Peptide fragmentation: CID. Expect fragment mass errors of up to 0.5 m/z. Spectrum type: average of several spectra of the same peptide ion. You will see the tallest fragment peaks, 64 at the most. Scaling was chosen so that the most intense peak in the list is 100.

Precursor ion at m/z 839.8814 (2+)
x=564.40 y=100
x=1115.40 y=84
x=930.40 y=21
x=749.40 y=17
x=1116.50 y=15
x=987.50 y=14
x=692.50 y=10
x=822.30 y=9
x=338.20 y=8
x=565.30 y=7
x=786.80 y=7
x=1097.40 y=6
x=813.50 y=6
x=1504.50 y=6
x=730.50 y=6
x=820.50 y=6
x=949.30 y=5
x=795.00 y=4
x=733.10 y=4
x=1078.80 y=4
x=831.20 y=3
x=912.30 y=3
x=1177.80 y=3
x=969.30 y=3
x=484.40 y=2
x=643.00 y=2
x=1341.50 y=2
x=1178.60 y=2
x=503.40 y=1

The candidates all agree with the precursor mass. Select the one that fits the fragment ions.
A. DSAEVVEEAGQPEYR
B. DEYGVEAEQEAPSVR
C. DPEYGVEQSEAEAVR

The answer is A. For the b and y ions, the match counts are 14 for A, 4 for B and 1 for C.

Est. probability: 99%
Labelled peaks: {"338.20": "y2", "564.40": "y4", "692.50": "y5", "749.40": "y6", "820.50": "y7", "949.30": "y8", "1177.80": "y10", "730.50": "b7", "930.40": "b9", "987.50": "b10", "1115.40": "b11", "1341.50": "b13", "1504.50": "b14", "484.40": "b5-H2O", "912.30": "b9-H2O", "969.30": "b10-H2O", "1097.40": "b11-H2O", "565.30": "y4 M+1", "1116.50": "b11 M+1"}